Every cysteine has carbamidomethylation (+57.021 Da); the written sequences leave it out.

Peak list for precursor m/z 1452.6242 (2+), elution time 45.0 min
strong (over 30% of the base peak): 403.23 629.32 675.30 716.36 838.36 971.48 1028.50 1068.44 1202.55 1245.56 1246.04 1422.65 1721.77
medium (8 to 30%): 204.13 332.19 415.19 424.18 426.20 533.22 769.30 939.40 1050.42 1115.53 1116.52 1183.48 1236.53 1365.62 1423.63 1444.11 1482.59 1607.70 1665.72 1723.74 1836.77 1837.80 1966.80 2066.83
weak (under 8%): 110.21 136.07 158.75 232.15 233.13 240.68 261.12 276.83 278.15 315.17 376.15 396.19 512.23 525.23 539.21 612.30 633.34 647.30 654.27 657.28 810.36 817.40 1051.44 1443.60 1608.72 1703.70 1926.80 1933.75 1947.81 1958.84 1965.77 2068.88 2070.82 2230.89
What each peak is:
136.07	Imm-Y
204.13	y2
233.13	internal-PY-CO
261.12	internal-PY
315.17	y3-NH3
332.19	y3
376.15	internal-DPY
403.23	y4
415.19	b4
424.18	internal-PYY
426.20	internal-PEAQ
512.23	b5
525.23	internal-PYYT
539.21	internal-DPYY
612.30	y6-NH3
629.32	y6
647.30	a6
654.27	internal-PYYTE
657.28	b6-H2O
675.30	b6
716.36	y7
769.30	internal-PYYTEN[+0.9840]
810.36	a7
817.40	y8
838.36	b7
939.40	b8
971.48	y10
1028.50	y11
1050.42	b9-H2O
1068.44	b9
1115.53	y12
1183.48	b10
1202.55	y13
1236.53	y25-H2O^2
1245.56	y25^2
1365.62	y14
1422.65	y15
1443.60	precursor-H2O^2
1444.11	precursor-NH3^2
1482.59	b14
1721.77	y19
1836.77	y20
1933.75	b19
1947.81	y21-H2O
2070.82	b21-NH3
Putative IDs: {"LGEDPYYTEN[+0.9840]GGGQGYSSGPGTSPEAQGK": 0.95}
PTMs: deamidation on N10
Monoisotopic mass: 2903.2370 Da
Precursor mass error: -1.1 ppm
Backbone bonds with an ion: 19 of 28
Observed mass: 2903.234 Da
Order taken from the database: L1-D4, G11-Q14, P20-G21, P24-E25, G28-K29

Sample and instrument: Source species: Homo sapiens. Experimental condition: extract: whole proteome; method: triplex SILAC (light/medium/heavy), basic reversed-phase fractionation, Q Exactive; silac mix: light lenalidomide 1 uM, medium lenalidomide 10 uM, heavy DMSO; fraction: 09. The protein sample was treated with trypsin for digestion. How were the ions fragmented? By HCD.